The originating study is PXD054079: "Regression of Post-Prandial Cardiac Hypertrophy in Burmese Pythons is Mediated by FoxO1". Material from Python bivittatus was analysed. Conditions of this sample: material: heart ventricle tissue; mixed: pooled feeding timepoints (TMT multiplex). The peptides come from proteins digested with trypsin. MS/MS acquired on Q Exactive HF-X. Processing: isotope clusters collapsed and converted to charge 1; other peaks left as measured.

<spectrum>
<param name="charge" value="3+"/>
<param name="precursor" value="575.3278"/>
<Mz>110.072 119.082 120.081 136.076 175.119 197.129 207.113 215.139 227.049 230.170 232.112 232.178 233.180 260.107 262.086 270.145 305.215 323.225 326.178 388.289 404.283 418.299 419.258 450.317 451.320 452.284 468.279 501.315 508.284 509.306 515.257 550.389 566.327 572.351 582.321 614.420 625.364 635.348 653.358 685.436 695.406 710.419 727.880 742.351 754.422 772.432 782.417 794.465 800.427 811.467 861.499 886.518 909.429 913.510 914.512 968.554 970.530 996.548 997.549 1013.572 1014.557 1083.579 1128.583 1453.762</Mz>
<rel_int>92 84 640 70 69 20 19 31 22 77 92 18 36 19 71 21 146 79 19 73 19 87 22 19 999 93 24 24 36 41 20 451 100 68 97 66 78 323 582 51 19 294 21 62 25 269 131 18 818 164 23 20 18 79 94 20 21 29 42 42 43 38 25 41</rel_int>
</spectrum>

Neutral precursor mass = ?
With 1.00728 as the proton mass, (m/z − 1.00728) × 3 = 1722.962 Da.

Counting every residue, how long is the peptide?
It has 10 residues.

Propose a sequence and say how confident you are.
[TMTpro]-FGGSFLTC[Carbamidomethyl]VK[TMTpro] - 0.99

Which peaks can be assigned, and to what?
120.081: Imm-F, 197.129: internal LT-H2O, 215.139: internal LT, 232.112: internal C[Carbamidomethyl]V-CO, 260.107: internal C[Carbamidomethyl]V, 262.086: internal TC[Carbamidomethyl], 305.215: tag ion, 451.320: y1, 452.284: b1, 509.306: b2, 550.389: y2, 566.327: b3, 625.364: a4, 635.348: b4-H2O, 653.358: b4, 710.419: y3, 772.432: a5, 782.417: b5-H2O, 800.427: b5, 811.467: y4, 913.510: b6, 996.548: b7-H2O, 1014.557: b7

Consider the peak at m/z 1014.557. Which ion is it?
For m/z 1014.557, the assignment is b7: the first 7 residues (FGGSFLT), charge 1+.

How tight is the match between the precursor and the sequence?
The calculated value is m/z 575.3281, and the resulting error is -0.5 ppm.

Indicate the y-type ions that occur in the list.
y1, y2, y3 and y4.

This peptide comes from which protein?
Queuosine 5'-phosphate N-glycosylase/hydrolase (CUNH9orf64, A0A9F2WFL8), residues 163 to 172.